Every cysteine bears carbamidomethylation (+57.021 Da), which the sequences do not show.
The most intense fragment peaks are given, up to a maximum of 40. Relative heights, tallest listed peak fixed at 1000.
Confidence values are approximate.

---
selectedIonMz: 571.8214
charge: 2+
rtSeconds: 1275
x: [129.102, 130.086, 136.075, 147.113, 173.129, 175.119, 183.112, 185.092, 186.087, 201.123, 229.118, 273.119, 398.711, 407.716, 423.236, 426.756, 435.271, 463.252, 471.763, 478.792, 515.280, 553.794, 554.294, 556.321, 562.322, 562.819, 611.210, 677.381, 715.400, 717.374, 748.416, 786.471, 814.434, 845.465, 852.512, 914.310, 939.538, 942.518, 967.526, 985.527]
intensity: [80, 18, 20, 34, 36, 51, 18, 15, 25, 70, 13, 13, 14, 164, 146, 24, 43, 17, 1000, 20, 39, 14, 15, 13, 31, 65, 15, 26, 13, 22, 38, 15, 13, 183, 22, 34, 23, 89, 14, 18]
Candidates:
  LSPPACTLRK (confidence 99%)
Modified residues: only the fixed ones; Theoretical neutral mass: 1141.6278 Da; Intensity explained: 74%; Stretches of unproven order: C6-R9
Peak annotations:
- 129.102: y1-H2O
- 130.086: y1-NH3
- 147.113: y1
- 173.129: a2
- 183.112: b2-H2O
- 185.092: internal-SP
- 201.123: b2
- 423.236: y7++
- 463.252: y8-NH3++
- 471.763: y8++
- 515.280: y9++
- 562.819: prec-H2O++
- 677.381: y5
- 748.416: y6
- 845.465: y7
- 942.518: y8

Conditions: Sample details: run type: standard. The fragmentation method was HCD. The peptides are synthetic standards.